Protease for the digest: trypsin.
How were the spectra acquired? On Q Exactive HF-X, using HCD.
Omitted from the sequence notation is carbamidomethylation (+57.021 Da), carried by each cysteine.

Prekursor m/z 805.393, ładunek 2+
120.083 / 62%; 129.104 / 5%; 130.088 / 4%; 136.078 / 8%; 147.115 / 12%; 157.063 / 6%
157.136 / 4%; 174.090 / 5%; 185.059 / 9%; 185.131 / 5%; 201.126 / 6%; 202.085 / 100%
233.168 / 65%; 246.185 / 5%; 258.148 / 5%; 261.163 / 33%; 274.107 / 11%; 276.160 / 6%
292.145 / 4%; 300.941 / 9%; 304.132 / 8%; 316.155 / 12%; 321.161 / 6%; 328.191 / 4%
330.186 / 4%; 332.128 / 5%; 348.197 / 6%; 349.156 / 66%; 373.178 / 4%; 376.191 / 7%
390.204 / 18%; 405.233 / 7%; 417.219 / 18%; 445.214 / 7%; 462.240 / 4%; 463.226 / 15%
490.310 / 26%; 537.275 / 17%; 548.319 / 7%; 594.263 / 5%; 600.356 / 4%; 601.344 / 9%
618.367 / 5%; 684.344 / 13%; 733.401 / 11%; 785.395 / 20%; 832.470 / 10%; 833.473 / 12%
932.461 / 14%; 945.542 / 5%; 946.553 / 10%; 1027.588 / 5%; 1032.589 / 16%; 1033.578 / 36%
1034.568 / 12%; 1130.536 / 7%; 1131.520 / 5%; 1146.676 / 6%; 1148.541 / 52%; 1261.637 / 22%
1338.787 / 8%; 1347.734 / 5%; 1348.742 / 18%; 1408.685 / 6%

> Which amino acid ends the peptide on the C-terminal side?
Residue: lysine (K).

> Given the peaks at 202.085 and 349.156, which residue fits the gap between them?
The spacing of 147.071 matches phenylalanine (F), whose residue mass is 147.068.

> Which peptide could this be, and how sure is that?
SNFIDTFTFFNEK, 99%

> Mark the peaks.
  202.085 b2+
  349.156 b3+
  120.083 imm(F)
  1148.541 y9+
  1261.637 y10+
  785.395 y6+
  390.204 y3+
  537.275 y4+
  932.461 y7+
  684.344 y5+
  147.115 y1+
  185.059 b2-NH3+
  445.214 b4-NH3+
  1130.536 y9-H2O+
  376.191 int(FID)
  276.160 y2+
  321.161 a3+
  332.128 b3-NH3+
  174.090 a2+
  1131.520 y9-NH3+
  129.104 y1-H2O+
  258.148 y2-H2O+
  130.088 y1-NH3+
  462.240 b4+
  373.178 y3-NH3+
Another precursor seems to contribute: FLSDISLVDQPFVK/2 at m/z 804.45, with y2+ 246.185, b2+ 261.163, b3+ 348.197, b4+ 463.226, y4+ 490.310, y5+ 618.367, y6+ 733.401, y7+ 832.470, y9+ 1032.589, y12+ 1347.734